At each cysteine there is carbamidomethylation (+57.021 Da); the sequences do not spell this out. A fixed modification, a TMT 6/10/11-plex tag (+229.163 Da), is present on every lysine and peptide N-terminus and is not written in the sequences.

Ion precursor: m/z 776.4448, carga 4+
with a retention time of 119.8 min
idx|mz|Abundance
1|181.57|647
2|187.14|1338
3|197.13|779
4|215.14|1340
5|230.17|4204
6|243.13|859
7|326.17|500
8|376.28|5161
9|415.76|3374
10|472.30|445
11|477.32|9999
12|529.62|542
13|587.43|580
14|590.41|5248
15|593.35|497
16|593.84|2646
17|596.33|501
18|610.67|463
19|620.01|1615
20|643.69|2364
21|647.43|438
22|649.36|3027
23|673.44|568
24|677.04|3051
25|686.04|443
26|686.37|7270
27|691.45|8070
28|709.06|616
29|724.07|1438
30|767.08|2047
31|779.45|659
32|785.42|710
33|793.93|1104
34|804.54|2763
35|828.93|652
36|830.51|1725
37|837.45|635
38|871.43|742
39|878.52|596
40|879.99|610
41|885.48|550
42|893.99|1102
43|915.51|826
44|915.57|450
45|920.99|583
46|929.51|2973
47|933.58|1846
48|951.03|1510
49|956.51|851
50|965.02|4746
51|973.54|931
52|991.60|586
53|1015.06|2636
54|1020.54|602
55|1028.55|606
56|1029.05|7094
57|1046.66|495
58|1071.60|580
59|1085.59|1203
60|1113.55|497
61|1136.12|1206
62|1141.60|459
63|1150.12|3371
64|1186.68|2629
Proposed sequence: KQDLQDERDSLAAQLEITLTK [99%]
Error: -1.3 ppm
Explained intensity: 84%
Bond coverage: 16 of 20
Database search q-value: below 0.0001
Source protein: Rho-associated protein kinase 2 (Rock2, P70336)
Residues: 901-921
Species: Mus musculus
Measured neutral mass: 3101.750 Da
Order not shown by the fragments: Q2-D3, Q5-D6, E7-D9
Marked peaks: y2 = 477.32; y4 = 691.45; b14^3 = 686.37; b14^2 = 1029.05; y3 = 590.41; y1 = 376.28; b13^2 = 965.02; cleaved tag = 230.17; b3^2 = 415.76; b16^2 = 1150.12; b7-H2O^2 = 649.36; b12^2 = 929.51; y5 = 804.54; b6^2 = 593.84; b6 = 1186.68; b13^3 = 643.69; b16^3 = 767.08; y6 = 933.58; b3 = 830.51; b12^3 = 620.01; b15^3 = 724.07; int(IT) = 215.14; int(IT-CO) = 187.14; b15^2 = 1085.59; b9^2 = 793.93; b11^2 = 893.99; int(LE) = 243.13; b13-NH3^2 = 956.51; int(IT-H2O) = 197.13; b9-NH3^2 = 785.42; b10-NH3^2 = 828.93; b10^2 = 837.45; b14-NH3^2 = 1020.54; b12-NH3^2 = 920.99; b1 = 587.43; y4-H2O = 673.44; b11-NH3^2 = 885.48; b9^3 = 529.62; b11^3 = 596.33; y7 = 1046.66; b16-NH3^2 = 1141.60; y6-H2O = 915.57; b4^2 = 472.30

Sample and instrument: Organism(s): Mus musculus. Experimental condition: strain: C57BL/6J background; material: hippocampus; time: postnatal day 20; extract: total proteome (phospho-enrichment flow-through), high-pH reversed-phase fraction; tmt mix: 5 control and 5 Ndr1/2 double knockout hippocampi; fraction: high-pH fraction 4. Digest: trypsin. Instrument: Orbitrap Eclipse (fragmentation by HCD).